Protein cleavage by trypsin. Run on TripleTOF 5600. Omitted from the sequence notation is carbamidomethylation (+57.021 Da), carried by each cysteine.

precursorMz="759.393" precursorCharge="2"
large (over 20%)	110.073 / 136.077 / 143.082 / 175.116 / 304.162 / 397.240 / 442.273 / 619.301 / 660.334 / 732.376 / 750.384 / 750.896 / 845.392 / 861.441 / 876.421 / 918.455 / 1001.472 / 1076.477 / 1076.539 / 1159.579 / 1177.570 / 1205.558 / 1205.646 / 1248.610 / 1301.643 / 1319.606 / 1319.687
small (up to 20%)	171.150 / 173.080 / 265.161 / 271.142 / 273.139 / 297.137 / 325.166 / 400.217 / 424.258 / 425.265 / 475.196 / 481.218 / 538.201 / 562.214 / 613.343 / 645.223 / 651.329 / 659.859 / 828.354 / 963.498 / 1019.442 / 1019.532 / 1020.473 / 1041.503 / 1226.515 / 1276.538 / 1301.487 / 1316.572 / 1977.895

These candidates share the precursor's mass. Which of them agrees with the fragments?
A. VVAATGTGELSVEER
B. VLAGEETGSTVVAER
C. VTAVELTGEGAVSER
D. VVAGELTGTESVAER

A, VVAATGTGELSVEER. b and y ions matched: 11 for A, 3 for B, 2 for C and 4 for D.

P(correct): 0.99
Ion assignments: [(143.08, "AA internal"), (171.15, "a2"), (175.12, "y1"), (304.16, "y2"), (424.26, "b5-H2O"), (442.27, "b5"), (619.30, "y5"), (651.33, "y13-H2O++"), (660.33, "y13++"), (732.38, "y6"), (750.38, "precursor-H2O++"), (861.44, "y7"), (918.46, "y8"), (1001.47, "y9-H2O"), (1076.54, "y10"), (1159.58, "y11-H2O"), (1177.57, "y11"), (1248.61, "y12"), (1301.64, "y13-H2O")]